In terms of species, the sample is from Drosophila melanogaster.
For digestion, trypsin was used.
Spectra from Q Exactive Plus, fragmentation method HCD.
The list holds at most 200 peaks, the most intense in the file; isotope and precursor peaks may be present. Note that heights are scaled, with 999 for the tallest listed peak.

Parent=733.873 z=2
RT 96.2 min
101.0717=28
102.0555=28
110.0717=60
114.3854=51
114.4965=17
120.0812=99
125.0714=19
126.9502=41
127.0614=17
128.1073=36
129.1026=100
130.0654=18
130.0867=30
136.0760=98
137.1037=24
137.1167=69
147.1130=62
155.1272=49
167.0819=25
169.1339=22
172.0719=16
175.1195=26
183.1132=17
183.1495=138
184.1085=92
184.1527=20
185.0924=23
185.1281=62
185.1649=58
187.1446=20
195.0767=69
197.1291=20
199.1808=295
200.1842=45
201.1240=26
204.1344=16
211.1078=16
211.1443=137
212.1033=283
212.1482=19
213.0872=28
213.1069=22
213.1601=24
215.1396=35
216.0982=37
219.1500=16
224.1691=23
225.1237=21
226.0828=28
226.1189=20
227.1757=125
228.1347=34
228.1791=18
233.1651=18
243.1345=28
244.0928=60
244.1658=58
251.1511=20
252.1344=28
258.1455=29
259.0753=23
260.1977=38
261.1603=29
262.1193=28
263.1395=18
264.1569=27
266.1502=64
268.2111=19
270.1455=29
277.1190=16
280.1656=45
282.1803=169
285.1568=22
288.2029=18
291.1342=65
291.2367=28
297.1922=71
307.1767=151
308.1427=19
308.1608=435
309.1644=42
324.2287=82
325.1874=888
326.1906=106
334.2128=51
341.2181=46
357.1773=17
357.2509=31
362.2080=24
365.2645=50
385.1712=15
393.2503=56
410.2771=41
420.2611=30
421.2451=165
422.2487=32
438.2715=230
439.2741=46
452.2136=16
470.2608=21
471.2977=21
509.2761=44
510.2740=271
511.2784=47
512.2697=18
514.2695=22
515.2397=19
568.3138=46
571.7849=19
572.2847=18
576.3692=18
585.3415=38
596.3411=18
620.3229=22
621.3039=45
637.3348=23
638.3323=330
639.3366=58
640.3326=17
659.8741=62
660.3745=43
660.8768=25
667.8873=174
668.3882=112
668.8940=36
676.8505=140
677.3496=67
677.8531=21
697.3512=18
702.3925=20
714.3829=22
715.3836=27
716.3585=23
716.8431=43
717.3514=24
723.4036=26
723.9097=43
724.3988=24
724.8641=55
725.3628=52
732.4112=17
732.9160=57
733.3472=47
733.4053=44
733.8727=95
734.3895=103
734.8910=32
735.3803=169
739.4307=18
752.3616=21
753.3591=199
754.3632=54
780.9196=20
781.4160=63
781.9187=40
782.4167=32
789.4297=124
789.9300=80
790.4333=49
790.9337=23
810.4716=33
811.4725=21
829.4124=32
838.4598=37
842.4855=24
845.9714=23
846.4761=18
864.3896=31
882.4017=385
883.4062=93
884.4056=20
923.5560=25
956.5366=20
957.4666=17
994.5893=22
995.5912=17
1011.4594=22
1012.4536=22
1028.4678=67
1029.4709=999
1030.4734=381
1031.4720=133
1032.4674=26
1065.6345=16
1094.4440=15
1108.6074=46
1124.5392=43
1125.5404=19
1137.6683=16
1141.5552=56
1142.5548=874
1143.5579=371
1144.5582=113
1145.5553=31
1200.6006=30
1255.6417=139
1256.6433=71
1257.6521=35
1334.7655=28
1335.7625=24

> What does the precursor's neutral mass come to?
Result 1465.731 Da; calc: (m/z − 1.00728) × 2.

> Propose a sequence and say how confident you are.
1. NPILFEDQPMPR[+10.0083] (prob. 0.99)

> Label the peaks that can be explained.
imm(Q) = 101.0717; imm(E) = 102.0555; imm(F) = 120.0812; int(PI-CO) = 183.1495; a(2) = 184.1085; int(PI-CO) iso1 = 184.1527; y(1) = 185.1281; b(2)-NH3 = 195.0767; int(IL-CO) = 199.1808; int(IL-CO) iso1 = 200.1842; int(PI) = 211.1443; b(2) = 212.1033; int(PI) iso1 = 212.1482; b(2) iso1 = 213.1069; int(DQ-CO) = 216.0982; int(QP) = 226.1189; int(IL) = 227.1757; int(IL) iso1 = 228.1791; int(LF-CO) = 233.1651; int(DQ) = 244.0928; int(LF) = 261.1603; int(FE) = 277.1190; y(2) = 282.1803; a(3) = 297.1922; b(3)-H2O = 307.1767; b(3)-NH3 = 308.1608; b(3)-NH3 iso1 = 309.1644; int(PIL) = 324.2287; b(3) = 325.1874; b(3) iso1 = 326.1906; a(4) = 410.2771; b(4)-H2O = 420.2611; b(4)-NH3 = 421.2451; b(4)-NH3 iso1 = 422.2487; b(4) = 438.2715; b(4) iso1 = 439.2741; int(PILF) = 471.2977; y(4) = 510.2740; y(4) iso1 = 511.2784; y(8)^2+ = 515.2397; b(5)-NH3 = 568.3138; y(9)^2+ = 571.7849; y(9)^2+ iso1 = 572.2847; b(5) = 585.3415; y(5)-NH3 = 621.3039; y(5) = 638.3323; y(5) iso1 = 639.3366; y(11)^2+ = 676.8505; y(11)^2+ iso1 = 677.3496; y(11)^2+ iso2 = 677.8531; b(6)-NH3 = 697.3512; b(6) = 714.3829; parent-H2O^2+ = 724.8641; parent-H2O^2+ iso1 = 725.3628; parent^2+ = 733.8727; y(6) = 753.3591; y(6) iso1 = 754.3632; b(7) = 829.4124; y(7)-H2O = 864.3896; y(7) = 882.4017; y(7) iso1 = 883.4062; y(7) iso2 = 884.4056; b(8) = 957.4666; y(8)-H2O = 1011.4594; y(8) = 1029.4709; y(8) iso1 = 1030.4734; y(8) iso2 = 1031.4720; y(8) iso3 = 1032.4674; y(9)-H2O = 1124.5392; y(9)-H2O iso1 = 1125.5404; y(9) = 1142.5548; y(9) iso1 = 1143.5579; y(9) iso2 = 1144.5582; y(9) iso3 = 1145.5553; y(10) = 1255.6417; y(10) iso1 = 1256.6433; y(10) iso2 = 1257.6521

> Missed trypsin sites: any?
Missed sites: 0.

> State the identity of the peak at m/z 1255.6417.
The m/z 1255.6417 peak is y(10), meaning the last 10 residues (ILFEDQPMPR), charge 1+.